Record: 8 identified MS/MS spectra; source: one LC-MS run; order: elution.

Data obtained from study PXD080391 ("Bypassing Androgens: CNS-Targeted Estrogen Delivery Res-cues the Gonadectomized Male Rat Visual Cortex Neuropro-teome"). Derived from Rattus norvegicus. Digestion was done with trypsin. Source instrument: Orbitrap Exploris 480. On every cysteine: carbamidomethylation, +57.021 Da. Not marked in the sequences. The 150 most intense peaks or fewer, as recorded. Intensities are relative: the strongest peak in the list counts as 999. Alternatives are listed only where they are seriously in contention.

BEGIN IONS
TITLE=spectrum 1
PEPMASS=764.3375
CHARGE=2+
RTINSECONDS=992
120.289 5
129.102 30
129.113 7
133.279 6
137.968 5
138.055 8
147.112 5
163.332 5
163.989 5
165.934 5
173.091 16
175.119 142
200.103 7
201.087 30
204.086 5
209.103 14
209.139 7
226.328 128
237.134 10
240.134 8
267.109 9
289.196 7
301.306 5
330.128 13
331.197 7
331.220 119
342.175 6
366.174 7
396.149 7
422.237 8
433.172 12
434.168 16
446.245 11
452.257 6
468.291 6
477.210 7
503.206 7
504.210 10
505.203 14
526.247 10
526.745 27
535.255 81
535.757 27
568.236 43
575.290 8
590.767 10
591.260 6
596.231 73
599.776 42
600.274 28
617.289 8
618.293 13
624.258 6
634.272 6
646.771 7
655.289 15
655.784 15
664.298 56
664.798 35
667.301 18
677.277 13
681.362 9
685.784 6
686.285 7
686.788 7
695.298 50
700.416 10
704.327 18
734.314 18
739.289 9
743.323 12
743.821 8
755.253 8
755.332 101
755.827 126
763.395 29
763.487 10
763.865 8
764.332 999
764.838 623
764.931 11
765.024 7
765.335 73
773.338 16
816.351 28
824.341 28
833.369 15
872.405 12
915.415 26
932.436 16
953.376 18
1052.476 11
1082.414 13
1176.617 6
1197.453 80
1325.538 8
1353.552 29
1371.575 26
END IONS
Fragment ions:
175.119	y1
331.220	y2
446.245	y3
575.290	y4
704.327	y5
833.369	y6
932.436	y7
535.255	y8 2+
599.776	y9 2+
664.298	y10 2+
201.087	b2
330.128	b3
596.231	b5
695.298	b6
824.341	b7
953.376	b8
1082.414	b9
1197.453	b10
1353.552	b11
677.277	b11 2+
816.351	y6-NH3
915.415	y7-NH3
1052.476	y8-NH3
526.247	y8-H2O 2+
526.745	y8-NH3 2+
590.767	y9-H2O 2+
591.260	y9-NH3 2+
655.289	y10-H2O 2+
173.091	a2
568.236	a5
667.301	a6
755.332	precursor-H2O 2+
755.827	precursor-NH3 2+
764.332	precursor 2+
209.139	int HV-CO
237.134	int HV
267.109	int EH
366.174	int EHV
396.149	int EEH
129.113	immonium R
535.757	y8 2+ iso1
600.274	y9 2+ iso1
664.798	y10 2+ iso1
764.838	precursor 2+ iso1
765.335	precursor 2+ iso2
Rank 1: AEEEHVEEEDRR
Confidence: secure, 99%

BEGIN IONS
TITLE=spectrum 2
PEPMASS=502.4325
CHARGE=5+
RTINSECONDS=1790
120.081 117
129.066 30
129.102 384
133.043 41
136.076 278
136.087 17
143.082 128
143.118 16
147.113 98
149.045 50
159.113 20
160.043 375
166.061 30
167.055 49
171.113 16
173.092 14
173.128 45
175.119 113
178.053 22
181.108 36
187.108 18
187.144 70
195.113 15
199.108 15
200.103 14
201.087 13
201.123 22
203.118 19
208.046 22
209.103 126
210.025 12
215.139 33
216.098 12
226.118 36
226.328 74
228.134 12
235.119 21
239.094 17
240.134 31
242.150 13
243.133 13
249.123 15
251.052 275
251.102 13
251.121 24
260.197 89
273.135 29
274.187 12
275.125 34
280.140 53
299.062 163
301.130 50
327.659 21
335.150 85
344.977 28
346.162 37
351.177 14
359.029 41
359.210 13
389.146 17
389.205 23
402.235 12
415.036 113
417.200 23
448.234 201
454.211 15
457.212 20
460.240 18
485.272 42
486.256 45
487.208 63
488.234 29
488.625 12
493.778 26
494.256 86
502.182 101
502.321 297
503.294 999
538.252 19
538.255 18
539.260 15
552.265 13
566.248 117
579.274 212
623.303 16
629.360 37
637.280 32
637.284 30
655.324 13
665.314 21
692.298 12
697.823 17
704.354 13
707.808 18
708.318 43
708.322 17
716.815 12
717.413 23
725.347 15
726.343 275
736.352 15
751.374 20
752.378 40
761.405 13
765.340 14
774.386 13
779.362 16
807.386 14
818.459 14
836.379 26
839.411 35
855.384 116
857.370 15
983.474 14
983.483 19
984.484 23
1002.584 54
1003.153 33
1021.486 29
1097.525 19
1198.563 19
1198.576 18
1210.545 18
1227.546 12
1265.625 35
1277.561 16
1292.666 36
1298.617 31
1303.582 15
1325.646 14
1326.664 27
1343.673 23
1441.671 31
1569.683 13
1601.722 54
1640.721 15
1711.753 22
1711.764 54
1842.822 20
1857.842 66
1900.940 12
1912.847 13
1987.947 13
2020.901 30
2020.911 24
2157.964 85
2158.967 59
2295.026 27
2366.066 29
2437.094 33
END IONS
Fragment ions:
175.119	y1
335.150	y2
448.234	y3
579.274	y4
726.343	y5
855.384	y6
983.483	y7
1097.525	y8
1198.576	y9
1326.664	y10
1601.722	y12
1857.842	y15
2020.901	y16
2157.964	y17
2295.026	y18
2366.066	y19
2437.094	y20
143.082	b2
351.177	b4
488.234	b5
708.322	b7
779.362	b8
454.211	b9 2+
655.324	y10-NH3 2+
1711.764	y13-H2O
1210.545	y20-NH3 2+
1912.847	b17-NH3
460.240	a5
280.140	int AAH
346.162	int AHH
417.200	int AAHH
120.081	immonium F
133.043	immonium C(cam)
136.076	immonium Y
2158.967	y17 iso1
Rank 1: AAAHHYGAQCDKTNKEFMLCR
Confidence: secure, 99%
Source protein: NADH dehydrogenase [ubiquinone] 1 alpha subcomplex subunit 8 (Ndufa8, F7EXQ7)
Apparently also in the isolation window: HYQHVAAVDPEKAQQMR, charge 4, m/z 502.75; its peaks: b2 301.130, b4 566.248, b5 665.314, b6 736.352, y6 761.405, b7 807.386, b9 1021.486, y12 1343.673

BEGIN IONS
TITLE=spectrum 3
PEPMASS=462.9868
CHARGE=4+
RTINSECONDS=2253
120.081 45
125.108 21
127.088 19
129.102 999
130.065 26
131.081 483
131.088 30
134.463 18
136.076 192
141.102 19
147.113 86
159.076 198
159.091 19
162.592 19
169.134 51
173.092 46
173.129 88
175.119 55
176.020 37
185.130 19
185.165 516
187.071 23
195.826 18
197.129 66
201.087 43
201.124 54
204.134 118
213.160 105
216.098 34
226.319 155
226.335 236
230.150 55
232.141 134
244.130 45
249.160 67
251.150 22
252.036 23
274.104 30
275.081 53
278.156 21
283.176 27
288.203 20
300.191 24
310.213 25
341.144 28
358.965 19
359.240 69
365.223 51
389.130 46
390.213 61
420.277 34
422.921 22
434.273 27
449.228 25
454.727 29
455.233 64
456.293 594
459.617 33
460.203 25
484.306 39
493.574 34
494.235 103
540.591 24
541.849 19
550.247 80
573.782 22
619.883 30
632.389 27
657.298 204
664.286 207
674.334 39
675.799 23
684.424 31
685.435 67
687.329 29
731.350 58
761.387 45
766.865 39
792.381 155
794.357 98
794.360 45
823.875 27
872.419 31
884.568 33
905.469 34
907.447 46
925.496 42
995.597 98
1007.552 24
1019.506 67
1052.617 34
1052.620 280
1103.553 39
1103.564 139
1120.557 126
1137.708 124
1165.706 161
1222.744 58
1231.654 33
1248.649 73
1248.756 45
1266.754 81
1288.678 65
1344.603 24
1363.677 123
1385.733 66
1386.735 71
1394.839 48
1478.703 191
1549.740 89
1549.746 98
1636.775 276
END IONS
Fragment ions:
147.113	y1
204.134	y2
390.213	y3
550.247	y4
664.286	y5
792.381	y6
905.469	y7
1019.506	y8
1120.557	y9
1248.649	y10
1363.677	y11
455.233	y11 3+
1478.703	y12
493.574	y12 3+
1549.740	y13
1636.775	y14
213.160	b2
300.191	b3
129.102	y1-H2O
766.865	y13-NH3 2+
185.165	a2
274.104	int SAD
389.130	int SADD
460.203	int DDKT
159.091	immonium W
Rank 1: VLSADDKTNIKNCWGK
Confidence: secure, 99%

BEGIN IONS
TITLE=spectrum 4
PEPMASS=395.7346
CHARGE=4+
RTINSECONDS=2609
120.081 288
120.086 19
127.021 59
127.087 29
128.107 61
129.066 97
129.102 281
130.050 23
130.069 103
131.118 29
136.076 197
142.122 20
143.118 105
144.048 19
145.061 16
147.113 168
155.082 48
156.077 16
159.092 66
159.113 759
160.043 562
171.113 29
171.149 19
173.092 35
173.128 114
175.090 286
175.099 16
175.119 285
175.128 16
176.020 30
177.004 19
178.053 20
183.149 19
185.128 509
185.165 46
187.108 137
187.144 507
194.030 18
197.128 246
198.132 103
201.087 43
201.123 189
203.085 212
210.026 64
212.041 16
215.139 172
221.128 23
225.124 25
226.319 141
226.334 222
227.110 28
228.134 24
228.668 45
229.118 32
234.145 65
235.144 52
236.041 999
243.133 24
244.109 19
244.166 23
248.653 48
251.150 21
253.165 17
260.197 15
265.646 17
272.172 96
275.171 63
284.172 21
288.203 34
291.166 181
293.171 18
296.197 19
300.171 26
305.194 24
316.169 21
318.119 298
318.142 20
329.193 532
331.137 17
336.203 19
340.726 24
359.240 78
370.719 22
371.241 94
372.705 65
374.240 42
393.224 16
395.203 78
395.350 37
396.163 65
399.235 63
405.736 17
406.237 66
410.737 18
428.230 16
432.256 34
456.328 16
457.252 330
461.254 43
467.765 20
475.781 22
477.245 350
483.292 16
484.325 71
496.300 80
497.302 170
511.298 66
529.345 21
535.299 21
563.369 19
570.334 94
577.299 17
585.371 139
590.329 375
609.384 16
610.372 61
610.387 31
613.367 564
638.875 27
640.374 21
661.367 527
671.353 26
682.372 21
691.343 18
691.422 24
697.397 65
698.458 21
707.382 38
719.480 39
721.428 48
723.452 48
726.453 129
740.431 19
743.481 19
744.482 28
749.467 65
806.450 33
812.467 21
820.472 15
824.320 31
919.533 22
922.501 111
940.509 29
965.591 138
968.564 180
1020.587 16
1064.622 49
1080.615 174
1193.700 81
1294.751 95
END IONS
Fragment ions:
147.113	y1
275.171	y2
374.240	y3
511.298	y4
610.372	y5
723.452	y6
965.591	y9
1080.615	y10
1193.700	y11
1294.751	y12
432.256	y12 3+
187.108	b2
129.102	y1-H2O
638.875	y12-H2O 2+
159.113	a2
Rank 1: SVVTLDGGKLVHVQK
Confidence: probable, 90%
Source protein: Fatty acid-binding protein, heart (Fabp3, P07483)
Apparently also in the isolation window: TIRLELQGPR, charge 3, m/z 394.90; its peaks: y1 175.119, b2 215.139, y2 272.172, y3 329.193, b3 371.241, y4 457.252, b4 484.325, y5 570.334, b5 613.367, b6 726.453, y7 812.467, y8 968.564

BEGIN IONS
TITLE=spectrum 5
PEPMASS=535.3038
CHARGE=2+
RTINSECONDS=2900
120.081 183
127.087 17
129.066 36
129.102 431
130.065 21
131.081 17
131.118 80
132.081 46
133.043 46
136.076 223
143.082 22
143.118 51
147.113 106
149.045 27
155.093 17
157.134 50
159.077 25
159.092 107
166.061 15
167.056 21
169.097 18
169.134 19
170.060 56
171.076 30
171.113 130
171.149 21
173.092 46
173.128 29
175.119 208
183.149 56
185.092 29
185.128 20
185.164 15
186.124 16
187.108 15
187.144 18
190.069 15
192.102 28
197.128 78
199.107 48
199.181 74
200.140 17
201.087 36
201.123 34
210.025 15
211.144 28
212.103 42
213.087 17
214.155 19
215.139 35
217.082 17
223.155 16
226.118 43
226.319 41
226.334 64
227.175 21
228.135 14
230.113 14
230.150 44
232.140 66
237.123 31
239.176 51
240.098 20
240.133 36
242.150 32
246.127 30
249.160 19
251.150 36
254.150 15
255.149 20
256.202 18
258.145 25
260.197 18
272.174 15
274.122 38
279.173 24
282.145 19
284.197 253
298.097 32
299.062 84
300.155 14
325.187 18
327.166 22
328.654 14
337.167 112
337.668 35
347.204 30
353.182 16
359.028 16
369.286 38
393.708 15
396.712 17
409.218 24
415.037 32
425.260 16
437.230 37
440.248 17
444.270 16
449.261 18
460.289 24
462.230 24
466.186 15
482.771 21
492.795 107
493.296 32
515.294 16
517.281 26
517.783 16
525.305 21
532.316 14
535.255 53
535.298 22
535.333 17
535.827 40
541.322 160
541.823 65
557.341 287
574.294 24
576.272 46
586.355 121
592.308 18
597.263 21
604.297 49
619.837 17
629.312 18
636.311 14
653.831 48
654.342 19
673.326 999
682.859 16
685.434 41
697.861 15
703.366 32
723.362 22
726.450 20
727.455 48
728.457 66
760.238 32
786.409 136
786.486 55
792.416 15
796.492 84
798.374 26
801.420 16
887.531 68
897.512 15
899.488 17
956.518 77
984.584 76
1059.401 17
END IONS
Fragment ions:
175.119	y1
232.140	y2
462.230	y4
576.272	y5
673.326	y6
337.167	y6 2+
786.409	y7
393.708	y7 2+
899.488	y8
956.518	y9
171.113	b2
284.197	b3
328.654	y6-NH3 2+
143.118	a2
256.202	a3
325.187	int IPN
337.668	y6 2+ iso1
Rank 1: LGIIPNTEGR
Confidence: secure, 99%
Source protein: NADPH:adrenodoxin oxidoreductase, mitochondrial (Fdxr, P56522)
Apparently also in the isolation window: WLHCMTDDPPTTKPLTAR, charge 4, m/z 535.76; its peaks: y3 347.204, b3 437.230, y4 460.289, y5 557.341, b4 597.263, y6 685.434, y7 786.486, y8 887.531, y9 984.584, b8 1059.401

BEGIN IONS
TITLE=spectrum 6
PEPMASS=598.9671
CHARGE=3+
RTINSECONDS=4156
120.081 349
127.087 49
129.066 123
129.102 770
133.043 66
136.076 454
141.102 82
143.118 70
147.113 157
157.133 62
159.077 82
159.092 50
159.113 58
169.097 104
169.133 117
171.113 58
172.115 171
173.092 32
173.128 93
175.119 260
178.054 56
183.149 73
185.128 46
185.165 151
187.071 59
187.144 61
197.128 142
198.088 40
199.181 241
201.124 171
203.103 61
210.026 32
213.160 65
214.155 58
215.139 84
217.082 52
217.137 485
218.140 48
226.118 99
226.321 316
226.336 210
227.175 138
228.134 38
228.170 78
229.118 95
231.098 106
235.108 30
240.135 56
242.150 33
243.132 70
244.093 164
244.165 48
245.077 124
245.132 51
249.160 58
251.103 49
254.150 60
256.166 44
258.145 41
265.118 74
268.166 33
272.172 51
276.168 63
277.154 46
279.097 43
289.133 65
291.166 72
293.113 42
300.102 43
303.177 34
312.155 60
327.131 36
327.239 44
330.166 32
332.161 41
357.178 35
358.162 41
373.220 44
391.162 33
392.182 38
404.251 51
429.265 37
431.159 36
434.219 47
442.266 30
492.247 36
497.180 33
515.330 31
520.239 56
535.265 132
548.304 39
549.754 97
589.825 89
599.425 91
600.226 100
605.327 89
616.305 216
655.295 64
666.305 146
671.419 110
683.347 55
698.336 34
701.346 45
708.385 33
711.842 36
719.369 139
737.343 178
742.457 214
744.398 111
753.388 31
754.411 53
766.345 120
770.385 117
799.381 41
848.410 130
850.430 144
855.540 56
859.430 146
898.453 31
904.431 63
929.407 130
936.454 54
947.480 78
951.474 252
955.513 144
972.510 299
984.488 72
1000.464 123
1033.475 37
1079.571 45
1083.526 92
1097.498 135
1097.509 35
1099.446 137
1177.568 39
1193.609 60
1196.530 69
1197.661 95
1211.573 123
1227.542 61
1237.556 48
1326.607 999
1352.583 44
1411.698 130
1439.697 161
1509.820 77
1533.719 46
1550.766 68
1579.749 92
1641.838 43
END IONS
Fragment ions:
175.119	y1
303.177	y2
434.219	y3
535.265	y4
666.305	y5
737.343	y6
850.430	y7
951.474	y8
1079.571	y9
1193.609	y10
1550.766	y13
245.132	b2
217.137	a2
332.161	a3
218.140	a2 iso1
Rank 1: MIDELNKTLAMTMQR
Confidence: probable, 90%
Source protein: Phosphatase and actin regulator 1 (Phactr1, P62024)

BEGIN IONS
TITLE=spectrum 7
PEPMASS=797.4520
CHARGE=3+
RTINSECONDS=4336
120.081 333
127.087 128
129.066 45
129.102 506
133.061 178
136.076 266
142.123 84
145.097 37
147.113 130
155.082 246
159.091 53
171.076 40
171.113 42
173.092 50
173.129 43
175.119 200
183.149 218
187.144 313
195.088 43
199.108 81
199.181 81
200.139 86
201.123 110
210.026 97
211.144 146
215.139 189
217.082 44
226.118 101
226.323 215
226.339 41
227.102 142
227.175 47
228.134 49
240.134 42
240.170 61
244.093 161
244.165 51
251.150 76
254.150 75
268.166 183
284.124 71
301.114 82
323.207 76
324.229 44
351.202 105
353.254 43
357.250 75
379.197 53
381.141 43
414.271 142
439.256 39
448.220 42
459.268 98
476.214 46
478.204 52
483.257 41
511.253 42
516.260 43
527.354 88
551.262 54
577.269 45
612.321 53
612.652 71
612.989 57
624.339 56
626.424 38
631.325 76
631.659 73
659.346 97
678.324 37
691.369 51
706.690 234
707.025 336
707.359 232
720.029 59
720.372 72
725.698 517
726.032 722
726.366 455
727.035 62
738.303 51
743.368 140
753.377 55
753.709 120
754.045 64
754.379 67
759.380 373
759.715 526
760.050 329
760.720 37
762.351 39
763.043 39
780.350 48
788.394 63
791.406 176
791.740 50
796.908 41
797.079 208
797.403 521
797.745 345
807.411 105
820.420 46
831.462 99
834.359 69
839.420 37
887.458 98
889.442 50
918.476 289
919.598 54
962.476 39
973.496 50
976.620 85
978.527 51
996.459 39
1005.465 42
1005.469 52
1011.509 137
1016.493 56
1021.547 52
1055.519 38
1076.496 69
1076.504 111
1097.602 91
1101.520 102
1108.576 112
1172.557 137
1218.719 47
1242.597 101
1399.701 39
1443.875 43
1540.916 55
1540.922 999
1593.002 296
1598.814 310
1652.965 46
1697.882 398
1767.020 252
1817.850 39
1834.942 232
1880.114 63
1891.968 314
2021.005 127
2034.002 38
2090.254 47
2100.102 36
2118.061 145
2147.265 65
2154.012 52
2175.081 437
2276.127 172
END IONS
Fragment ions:
147.113	y1
357.250	y3
414.271	y4
527.354	y5
626.424	y6
919.598	y9
976.620	y10
1218.719	y12
1443.875	y14
1540.922	y15
1767.020	y17
1880.114	y18
2090.254	y20
2147.265	y21
244.093	b2
301.114	b3
511.253	b5
624.339	b6
129.102	y1-H2O
381.141	b4-NH3
483.257	a5
Rank 1: DQGPILPEPPKNQGPPVVLGPIK
Confidence: secure, 99%
Source protein: Microtubule-associated protein 6 (Map6, Q63560)

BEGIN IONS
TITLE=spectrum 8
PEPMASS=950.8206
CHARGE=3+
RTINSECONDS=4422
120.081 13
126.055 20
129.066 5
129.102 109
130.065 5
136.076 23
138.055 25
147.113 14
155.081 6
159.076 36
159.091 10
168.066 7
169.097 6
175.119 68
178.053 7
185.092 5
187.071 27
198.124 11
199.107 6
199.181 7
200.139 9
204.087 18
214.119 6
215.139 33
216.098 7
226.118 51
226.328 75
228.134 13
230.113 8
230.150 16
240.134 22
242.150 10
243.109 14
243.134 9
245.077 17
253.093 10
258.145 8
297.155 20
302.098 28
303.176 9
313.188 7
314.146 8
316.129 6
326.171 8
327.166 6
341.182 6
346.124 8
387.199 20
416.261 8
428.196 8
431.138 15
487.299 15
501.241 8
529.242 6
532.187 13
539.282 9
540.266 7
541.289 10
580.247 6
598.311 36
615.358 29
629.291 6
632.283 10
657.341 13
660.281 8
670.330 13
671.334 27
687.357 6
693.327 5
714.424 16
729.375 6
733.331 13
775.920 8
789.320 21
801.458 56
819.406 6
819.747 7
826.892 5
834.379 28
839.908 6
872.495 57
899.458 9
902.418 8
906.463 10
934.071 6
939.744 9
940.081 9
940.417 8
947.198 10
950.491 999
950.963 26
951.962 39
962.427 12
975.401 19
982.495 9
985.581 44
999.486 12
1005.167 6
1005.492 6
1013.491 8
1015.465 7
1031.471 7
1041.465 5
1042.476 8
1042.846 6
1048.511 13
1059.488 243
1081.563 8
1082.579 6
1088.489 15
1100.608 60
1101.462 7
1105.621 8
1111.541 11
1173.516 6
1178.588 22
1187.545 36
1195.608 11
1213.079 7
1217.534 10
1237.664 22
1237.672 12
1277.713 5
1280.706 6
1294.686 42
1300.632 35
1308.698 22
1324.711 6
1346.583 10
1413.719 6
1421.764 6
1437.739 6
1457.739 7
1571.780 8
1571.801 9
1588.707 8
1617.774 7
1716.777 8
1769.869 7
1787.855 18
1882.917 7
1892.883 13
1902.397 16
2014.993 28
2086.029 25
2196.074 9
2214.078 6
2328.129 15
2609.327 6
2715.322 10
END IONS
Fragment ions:
175.119	y1
387.199	y3
501.241	y4
632.283	y5
733.331	y6
834.379	y7
962.427	y8
1059.488	y9
1187.545	y10
1300.632	y11
1413.719	y12
243.134	b2
539.282	b5
670.330	b6
899.458	b8
1437.739	b13
775.920	b14 2+
215.139	a2
297.155	int PQA
313.188	int VVN
326.171	int PEV
327.166	int PQT
428.196	int PQAM
529.242	int PQAMT
657.341	int PQAMTK
Rank 1: EIPQAMTKPEVVNILQPQTTMNPDR
Confidence: secure, 99%
Source protein: NOVA alternative splicing regulator 2 (Nova2, F1M4H5)
Apparently also in the isolation window: DADETKEWIEEKNQALNTDNYGHDLASVQALQR, charge 4, m/z 951.20; its peaks: b2 187.071, b3 302.098, y2 303.176, y3 416.261, b4 431.138, y4 487.299, b5 532.187, y5 615.358, b6 660.281, y6 714.424, y7 801.458, y8 872.495, b8 975.401, y9 985.581, b9 1088.489, y10 1100.608, b10 1217.534, y11 1237.664, y12 1294.686, b11 1346.583, y14 1571.801, b13 1588.707, b14 1716.777, y18 2014.993, y19 2086.029, y20 2214.078, y21 2328.129